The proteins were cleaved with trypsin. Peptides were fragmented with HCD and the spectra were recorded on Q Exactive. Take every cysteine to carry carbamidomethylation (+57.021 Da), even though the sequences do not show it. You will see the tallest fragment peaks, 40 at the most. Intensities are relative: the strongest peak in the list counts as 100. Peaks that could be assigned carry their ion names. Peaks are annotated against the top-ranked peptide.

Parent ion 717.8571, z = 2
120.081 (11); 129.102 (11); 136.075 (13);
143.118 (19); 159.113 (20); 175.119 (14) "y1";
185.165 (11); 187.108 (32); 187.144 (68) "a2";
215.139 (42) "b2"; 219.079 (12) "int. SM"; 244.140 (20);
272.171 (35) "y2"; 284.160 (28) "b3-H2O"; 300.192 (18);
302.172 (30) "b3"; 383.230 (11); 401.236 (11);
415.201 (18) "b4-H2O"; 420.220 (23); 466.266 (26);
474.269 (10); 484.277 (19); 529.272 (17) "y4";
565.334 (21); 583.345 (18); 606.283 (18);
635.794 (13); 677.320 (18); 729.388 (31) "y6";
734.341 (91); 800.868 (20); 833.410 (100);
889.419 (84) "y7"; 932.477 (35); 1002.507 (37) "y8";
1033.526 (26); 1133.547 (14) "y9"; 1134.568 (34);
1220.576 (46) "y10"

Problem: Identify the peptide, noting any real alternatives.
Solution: TLSMICSIQEPR
How sure: very strong, 99%
Apparently also in the isolation window: SVITTVVGAADSASR, 2+, precursor 717.38. Ions: b2 187.108, b3 300.192, b4 401.236, y4 420.220, y6 606.283, y7 677.320, y8 734.341, y9 833.410, y10 932.477, y11 1033.526, y12 1134.568